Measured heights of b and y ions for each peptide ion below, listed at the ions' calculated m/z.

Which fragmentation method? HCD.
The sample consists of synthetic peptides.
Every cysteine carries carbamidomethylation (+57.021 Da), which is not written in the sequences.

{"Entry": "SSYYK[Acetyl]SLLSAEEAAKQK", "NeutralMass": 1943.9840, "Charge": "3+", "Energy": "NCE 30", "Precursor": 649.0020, "ions": {"1274.695": [210, "y12+"], "1187.663": [80, "y11+"], "1074.579": [210, "y10+"], "961.495": [490, "y9+"], "929.483": [50, "y16++"], "885.967": [430, "y15++"], "874.463": [200, "y8+"], "804.436": [999, "y14++"], "803.426": [180, "y7+"], "758.336": [10, "b6+"], "722.904": [929, "y13++"], "674.383": [150, "y6+"], "671.304": [30, "b5+"], "637.851": [609, "y12++"], "594.335": [110, "y11++"], "545.341": [150, "y5+"], "537.793": [170, "y10++"], "501.198": [40, "b4+"], "481.251": [170, "y9++"], "474.303": [110, "y4+"], "437.735": [70, "y8++"], "403.266": [80, "y3+"], "402.217": [30, "y7++"], "338.135": [120, "b3+"], "275.171": [70, "y2+"], "175.071": [170, "b2+"], "147.113": [60, "y1+"]}}

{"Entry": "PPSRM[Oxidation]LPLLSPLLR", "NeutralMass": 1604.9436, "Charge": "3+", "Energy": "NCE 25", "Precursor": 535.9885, "ions": {"754.953": [999, "y13++"], "698.456": [428, "y6+"], "585.372": [571, "y5+"], "554.813": [285, "b10++"], "511.297": [428, "b9++"], "498.340": [428, "y4+"], "454.755": [571, "b8++"], "349.686": [285, "b6++"]}}

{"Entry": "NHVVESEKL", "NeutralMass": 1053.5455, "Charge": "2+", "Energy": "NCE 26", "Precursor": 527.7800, "ions": {"923.458": [62, "b8+"], "803.451": [765, "y7+"], "795.363": [515, "b7+"], "704.383": [562, "y6+"], "666.321": [109, "b6+"], "605.314": [156, "y5+"], "579.289": [234, "b5+"], "476.271": [156, "y4+"], "470.759": [359, "y8++"], "462.233": [94, "b8++"], "450.246": [203, "b4+"], "389.239": [31, "y3+"], "351.178": [562, "b3+"], "260.197": [281, "y2+"], "252.109": [999, "b2+"]}}

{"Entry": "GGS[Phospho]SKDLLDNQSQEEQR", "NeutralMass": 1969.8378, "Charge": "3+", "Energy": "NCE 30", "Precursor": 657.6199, "ions": {"1195.499": [30, "b11+"], "1133.482": [30, "y9+"], "1067.441": [80, "b10+"], "1018.455": [50, "y8+"], "953.398": [200, "b9+"], "904.412": [120, "y7+"], "838.371": [190, "b8+"], "776.353": [999, "y6+"], "725.287": [200, "b7+"], "689.321": [500, "y5+"], "641.769": [30, "b12++"], "612.203": [50, "b6+"], "598.253": [110, "b11++"], "561.263": [500, "y4+"], "534.224": [80, "b10++"], "509.731": [30, "y8++"], "477.202": [60, "b9++"], "452.710": [40, "y7++"], "432.220": [200, "y3+"], "419.689": [20, "b8++"], "388.680": [50, "y6++"], "303.178": [160, "y2+"], "282.049": [20, "b3+"], "175.119": [130, "y1+"], "115.050": [20, "b2+"]}}

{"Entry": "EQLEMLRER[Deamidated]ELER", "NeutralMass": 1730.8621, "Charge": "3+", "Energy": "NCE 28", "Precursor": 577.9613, "ions": {"832.416": [10, "y6+"], "801.917": [20, "y12++"], "737.888": [999, "y11++"], "681.346": [939, "y10++"], "616.824": [909, "y9++"], "551.304": [450, "y8++"], "546.288": [120, "y4+"], "494.762": [250, "y7++"], "417.246": [70, "y3+"], "304.162": [20, "y2+"], "258.108": [150, "b2+"], "175.119": [90, "y1+"]}}

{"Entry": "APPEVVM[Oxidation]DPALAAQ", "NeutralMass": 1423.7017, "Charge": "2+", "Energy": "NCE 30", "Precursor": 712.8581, "ions": {"1278.640": [80, "b13+"], "1207.603": [150, "b12+"], "1136.566": [180, "b11+"], "1023.482": [589, "b10+"], "952.444": [40, "b9+"], "855.392": [240, "b8+"], "740.365": [80, "b7+"], "593.329": [80, "b6+"], "570.325": [40, "y6+"], "494.261": [90, "b5+"], "402.235": [40, "y4+"], "395.193": [30, "b4+"], "289.151": [120, "y3+"], "218.114": [599, "y2+"], "169.097": [60, "b2+"], "147.076": [999, "y1+"]}}

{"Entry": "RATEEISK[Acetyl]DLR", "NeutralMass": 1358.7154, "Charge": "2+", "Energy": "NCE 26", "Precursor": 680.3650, "ions": {"1203.622": [40, "y10+"], "1185.611": [30, "b10+"], "1132.584": [20, "y9+"], "1072.527": [889, "b9+"], "1031.537": [20, "y8+"], "957.500": [30, "b8+"], "902.494": [40, "y7+"], "773.452": [30, "y6+"], "700.362": [30, "b6+"], "587.278": [40, "b5+"], "458.236": [30, "b4+"], "288.203": [999, "y2+"], "175.119": [60, "y1+"]}}